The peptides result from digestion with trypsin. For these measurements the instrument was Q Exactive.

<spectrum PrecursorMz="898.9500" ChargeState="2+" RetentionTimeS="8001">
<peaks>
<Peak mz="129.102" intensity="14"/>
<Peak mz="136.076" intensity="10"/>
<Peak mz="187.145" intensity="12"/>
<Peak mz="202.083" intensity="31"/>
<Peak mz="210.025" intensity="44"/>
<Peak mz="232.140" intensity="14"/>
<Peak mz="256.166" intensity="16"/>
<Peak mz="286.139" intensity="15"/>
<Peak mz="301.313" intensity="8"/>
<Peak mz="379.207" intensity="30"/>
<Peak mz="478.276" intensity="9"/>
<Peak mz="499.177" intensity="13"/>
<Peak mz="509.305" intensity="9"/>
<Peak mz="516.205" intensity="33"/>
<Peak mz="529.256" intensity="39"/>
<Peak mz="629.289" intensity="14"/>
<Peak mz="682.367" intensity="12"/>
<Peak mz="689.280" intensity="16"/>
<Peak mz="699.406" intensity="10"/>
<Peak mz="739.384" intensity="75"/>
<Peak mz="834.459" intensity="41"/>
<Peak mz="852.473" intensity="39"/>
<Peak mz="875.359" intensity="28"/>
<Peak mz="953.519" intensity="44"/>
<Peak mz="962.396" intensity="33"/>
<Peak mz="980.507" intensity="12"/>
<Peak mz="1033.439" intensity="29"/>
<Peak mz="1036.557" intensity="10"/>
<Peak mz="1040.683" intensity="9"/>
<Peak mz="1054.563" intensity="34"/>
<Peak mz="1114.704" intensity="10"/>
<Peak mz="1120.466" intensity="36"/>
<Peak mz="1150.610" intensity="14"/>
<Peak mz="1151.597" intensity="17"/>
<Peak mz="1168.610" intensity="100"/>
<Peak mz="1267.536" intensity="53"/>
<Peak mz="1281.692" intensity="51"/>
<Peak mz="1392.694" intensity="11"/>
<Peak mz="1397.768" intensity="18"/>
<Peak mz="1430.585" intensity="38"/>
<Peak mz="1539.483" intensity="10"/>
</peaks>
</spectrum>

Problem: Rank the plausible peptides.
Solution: SNANEINTTIGGFVFGR, firm

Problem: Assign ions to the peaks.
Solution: 1168.610 -> y11 | 739.384 -> y7 | 1281.692 -> y12 | 953.519 -> y9 | 852.473 -> y8 | 1054.563 -> y10 | 516.205 -> b5 | 202.083 -> b2 | 379.207 -> y3 | 1150.610 -> y11-H2O | 629.289 -> b6 | 232.140 -> y2 | 499.177 -> b5-NH3 | 682.367 -> y6 | 1036.557 -> y10-H2O | 478.276 -> y4

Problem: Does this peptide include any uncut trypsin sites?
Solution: Zero missed sites.

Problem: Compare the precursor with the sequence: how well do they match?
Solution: The deviation from the calculated m/z of 898.9499 is +0.1 ppm.

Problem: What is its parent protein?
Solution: Ufm1-specific protease (odr-8, Q94218), residues 49 to 65.

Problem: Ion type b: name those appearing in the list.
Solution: b2, b5 and b6.